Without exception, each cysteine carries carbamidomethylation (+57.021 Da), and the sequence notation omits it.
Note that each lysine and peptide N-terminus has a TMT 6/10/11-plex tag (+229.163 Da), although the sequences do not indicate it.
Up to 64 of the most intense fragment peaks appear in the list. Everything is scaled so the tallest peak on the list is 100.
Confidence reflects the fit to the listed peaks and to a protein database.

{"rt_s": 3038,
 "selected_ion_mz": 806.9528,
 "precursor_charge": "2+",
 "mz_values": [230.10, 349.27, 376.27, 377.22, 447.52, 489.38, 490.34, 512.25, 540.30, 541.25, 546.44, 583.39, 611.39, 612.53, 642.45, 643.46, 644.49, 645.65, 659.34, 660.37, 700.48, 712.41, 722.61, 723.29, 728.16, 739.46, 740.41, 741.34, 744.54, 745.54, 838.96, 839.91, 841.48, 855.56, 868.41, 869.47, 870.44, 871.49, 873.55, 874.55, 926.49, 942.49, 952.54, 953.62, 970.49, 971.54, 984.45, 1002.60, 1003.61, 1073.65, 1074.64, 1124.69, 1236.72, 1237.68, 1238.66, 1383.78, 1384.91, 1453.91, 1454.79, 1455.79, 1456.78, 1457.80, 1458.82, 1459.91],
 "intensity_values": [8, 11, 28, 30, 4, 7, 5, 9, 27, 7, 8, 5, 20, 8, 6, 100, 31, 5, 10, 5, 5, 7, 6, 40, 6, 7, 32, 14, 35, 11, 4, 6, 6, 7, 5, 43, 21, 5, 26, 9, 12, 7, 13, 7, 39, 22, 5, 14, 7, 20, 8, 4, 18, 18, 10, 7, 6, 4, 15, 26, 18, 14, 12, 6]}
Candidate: FYAEETPGLK - 99%
PTMs: only the fixed ones
Monoisotopic mass: 1611.8914 Da
Protein: Protein transport protein Sec61 subunit beta (PECAL_1P10800, A0A8J2WQC4)
Protein positions: 48-57
Protein's organism: Pelagomonas calceolata
Measured neutral mass: 1611.891 Da
Order not shown by the fragments: none
Annotation: [(376.27, "y1"), (489.38, "y2"), (546.44, "y3"), (643.46, "y4"), (744.54, "y5"), (873.55, "y6"), (1002.60, "y7"), (1073.65, "y8"), (1236.72, "y9"), (377.22, "b1"), (540.30, "b2"), (611.39, "b3"), (740.41, "b4"), (869.47, "b5"), (970.49, "b6"), (1124.69, "b8"), (1237.68, "b9"), (855.56, "y6-18"), (952.54, "b6-18"), (349.27, "a1"), (512.25, "a2"), (583.39, "a3"), (712.41, "a4"), (841.48, "a5"), (942.49, "a6"), (541.25, "b2 isotope"), (612.53, "b3 isotope"), (644.49, "y4 isotope"), (741.34, "b4 isotope"), (745.54, "y5 isotope"), (870.44, "b5 isotope"), (874.55, "y6 isotope"), (953.62, "b6-18 isotope"), (971.54, "b6 isotope"), (1003.61, "y7 isotope"), (1074.64, "y8 isotope"), (1238.66, "b9 isotope")]

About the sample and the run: organism=Pelagomonas calceolata. Experimental condition: strain: CCMP1756; material: cells; medium: Aquil synthetic seawater; mixed conditions: iron replete, deplete and resupply at high and low light, day and night, plus pooled reference; fraction: 9. Digestion of the proteins employed trypsin. Mass spectrometer LTQ Orbitrap Velos, fragmentation CID. Fragments were measured at unit resolution, so match them within 0.5 m/z.